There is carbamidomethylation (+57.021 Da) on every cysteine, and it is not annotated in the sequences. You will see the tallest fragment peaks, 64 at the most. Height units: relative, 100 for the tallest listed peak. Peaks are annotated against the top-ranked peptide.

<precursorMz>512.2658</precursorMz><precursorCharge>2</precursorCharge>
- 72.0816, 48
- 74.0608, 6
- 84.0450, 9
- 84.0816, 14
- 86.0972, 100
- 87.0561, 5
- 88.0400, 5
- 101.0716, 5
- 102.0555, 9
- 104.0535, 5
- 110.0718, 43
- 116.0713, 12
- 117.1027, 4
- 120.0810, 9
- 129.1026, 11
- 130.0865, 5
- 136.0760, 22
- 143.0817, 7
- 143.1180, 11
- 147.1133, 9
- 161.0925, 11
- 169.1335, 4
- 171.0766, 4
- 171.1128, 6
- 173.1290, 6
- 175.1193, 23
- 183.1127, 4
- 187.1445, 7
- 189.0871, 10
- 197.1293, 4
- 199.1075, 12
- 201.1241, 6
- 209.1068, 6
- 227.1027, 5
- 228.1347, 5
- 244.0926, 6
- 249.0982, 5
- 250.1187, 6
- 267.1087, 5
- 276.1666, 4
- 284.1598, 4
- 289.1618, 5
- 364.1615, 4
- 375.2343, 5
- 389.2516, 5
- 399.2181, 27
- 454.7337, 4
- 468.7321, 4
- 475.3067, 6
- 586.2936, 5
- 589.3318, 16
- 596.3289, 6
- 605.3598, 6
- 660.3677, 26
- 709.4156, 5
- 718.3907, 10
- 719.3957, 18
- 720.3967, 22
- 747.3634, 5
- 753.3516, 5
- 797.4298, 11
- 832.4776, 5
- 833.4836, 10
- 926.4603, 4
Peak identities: 175.1193 y1 +R; 276.1666 y2 +T; 389.2516 y3 +L; 589.3318 y5 +AE; 660.3677 y6 +A; 797.4298 y7 +H; 399.2181 y7^2+; 227.1027 b2 +PE; 364.1615 b3 +H; 454.7337 y8-H2O^2+; 199.1075 a2; 143.0817 internal AA; 249.0982 internal EH-H2O; 267.1087 internal EH; 74.0608 immonium T; 84.0450 immonium E-H2O; 86.0972 immonium L/I; 102.0555 immonium E; 110.0718 immonium H
Call: PEHAAELTR
ID confidence: 99%
Alternatives: none
PTMs: none
Molecular formula: C43H70N14O15
Calculated mass: 1022.5145 Da
Intensity explained: 46%
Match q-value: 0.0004
Neutral mass: 1022.517 Da
Specificity: one end was not made by the enzyme
Residues the ladder does not order: P1-E2, A5-E6

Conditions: enzyme=trypsin. The fragments were produced by HCD.